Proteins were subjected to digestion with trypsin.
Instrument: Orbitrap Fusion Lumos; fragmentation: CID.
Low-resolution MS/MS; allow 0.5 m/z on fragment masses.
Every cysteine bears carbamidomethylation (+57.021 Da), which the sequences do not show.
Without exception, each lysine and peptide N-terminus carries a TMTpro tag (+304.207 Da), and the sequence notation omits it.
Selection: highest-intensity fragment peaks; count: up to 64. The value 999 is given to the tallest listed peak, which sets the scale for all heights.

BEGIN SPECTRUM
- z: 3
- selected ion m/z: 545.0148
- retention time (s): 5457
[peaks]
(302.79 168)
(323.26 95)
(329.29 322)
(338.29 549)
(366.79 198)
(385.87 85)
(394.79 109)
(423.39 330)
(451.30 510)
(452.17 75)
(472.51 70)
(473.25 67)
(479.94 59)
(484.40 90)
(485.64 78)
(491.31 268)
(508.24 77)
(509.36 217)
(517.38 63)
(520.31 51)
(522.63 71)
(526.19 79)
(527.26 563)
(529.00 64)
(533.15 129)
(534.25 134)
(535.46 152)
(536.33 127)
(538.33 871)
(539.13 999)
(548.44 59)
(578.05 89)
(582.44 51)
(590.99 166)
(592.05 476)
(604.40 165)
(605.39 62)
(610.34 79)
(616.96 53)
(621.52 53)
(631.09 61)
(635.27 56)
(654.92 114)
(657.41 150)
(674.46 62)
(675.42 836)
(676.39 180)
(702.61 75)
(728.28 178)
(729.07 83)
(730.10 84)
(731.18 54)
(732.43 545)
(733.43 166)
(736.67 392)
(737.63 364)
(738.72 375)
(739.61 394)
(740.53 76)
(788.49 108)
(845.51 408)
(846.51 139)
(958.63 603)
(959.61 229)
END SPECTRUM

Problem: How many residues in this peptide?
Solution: It has 9 residues.

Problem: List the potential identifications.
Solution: SVLQLLHSK
Est. probability: 0.99
Other candidates: nothing close

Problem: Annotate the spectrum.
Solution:
b3++: 302.79
b4++: 366.79
y4-H2O++: 385.87
y4++: 394.79
b5++: 423.39
y1+: 451.30
y1+ 13C: 452.17
b2-H2O+: 473.25
b6++: 479.94
b2+: 491.31
y2-H2O+: 520.31
y2+: 538.33
p-H2O+++: 539.13
b7++: 548.44
b8++: 592.05
b3+: 604.40
b3+ 13C: 605.39
y8++: 621.52
y3-H2O+: 657.41
y3+: 675.42
y3+ 13C: 676.39
b4+: 732.43
b4+ 13C: 733.43
y4+: 788.49
b5+: 845.51
b5+ 13C: 846.51
b6+: 958.63
b6+ 13C: 959.61

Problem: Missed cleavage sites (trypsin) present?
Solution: No site was missed.

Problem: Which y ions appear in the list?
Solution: y1, y2, y3, y4 and y8.

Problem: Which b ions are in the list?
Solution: b2, b3, b4, b5, b6, b7 and b8.